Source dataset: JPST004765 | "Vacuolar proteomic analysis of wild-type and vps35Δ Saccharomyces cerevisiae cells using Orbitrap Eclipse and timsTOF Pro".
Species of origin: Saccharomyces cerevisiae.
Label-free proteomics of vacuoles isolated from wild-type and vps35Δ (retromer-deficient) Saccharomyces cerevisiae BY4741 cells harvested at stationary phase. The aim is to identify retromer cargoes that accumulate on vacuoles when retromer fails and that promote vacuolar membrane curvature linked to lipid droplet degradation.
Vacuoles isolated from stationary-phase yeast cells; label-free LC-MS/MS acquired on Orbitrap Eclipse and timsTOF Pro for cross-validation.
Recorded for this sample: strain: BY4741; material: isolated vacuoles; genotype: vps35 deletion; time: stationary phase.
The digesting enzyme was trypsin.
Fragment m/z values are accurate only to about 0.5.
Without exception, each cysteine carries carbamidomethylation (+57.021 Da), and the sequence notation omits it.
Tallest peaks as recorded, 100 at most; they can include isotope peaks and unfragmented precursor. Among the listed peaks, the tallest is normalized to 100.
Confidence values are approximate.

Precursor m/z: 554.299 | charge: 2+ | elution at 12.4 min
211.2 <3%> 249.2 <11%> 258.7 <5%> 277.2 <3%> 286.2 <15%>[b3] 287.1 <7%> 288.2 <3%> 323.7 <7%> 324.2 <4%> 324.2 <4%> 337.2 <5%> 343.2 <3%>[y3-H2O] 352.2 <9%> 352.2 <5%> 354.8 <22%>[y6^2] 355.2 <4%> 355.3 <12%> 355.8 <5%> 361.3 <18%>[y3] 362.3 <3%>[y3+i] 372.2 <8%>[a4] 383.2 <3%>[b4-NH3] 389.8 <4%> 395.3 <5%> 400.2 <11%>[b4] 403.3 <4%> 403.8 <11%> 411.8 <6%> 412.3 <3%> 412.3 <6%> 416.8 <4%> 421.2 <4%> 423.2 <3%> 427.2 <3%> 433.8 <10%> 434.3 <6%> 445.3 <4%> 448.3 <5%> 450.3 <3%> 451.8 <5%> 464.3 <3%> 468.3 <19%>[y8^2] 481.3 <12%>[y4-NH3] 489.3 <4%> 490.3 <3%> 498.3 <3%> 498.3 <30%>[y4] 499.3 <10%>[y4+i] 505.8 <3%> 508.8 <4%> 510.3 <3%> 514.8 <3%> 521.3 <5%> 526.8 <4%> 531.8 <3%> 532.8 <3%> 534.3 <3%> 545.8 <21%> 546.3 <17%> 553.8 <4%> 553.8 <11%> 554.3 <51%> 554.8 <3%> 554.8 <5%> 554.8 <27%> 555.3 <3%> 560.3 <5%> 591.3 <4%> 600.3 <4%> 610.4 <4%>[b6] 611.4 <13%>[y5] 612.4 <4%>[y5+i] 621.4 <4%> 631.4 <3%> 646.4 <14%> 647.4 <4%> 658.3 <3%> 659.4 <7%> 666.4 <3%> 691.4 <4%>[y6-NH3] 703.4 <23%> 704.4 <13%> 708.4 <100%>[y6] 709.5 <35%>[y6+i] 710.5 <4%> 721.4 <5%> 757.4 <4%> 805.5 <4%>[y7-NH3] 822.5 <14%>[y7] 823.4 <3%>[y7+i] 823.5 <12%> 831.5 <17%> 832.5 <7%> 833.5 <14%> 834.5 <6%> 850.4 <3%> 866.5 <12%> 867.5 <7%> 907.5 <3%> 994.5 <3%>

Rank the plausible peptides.
GDLNPIHVSR
Estimated probability: 0.99

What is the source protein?
Fatty acid synthase subunit beta (FAS1, P07149), residues 1558 to 1567.

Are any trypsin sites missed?
It has none.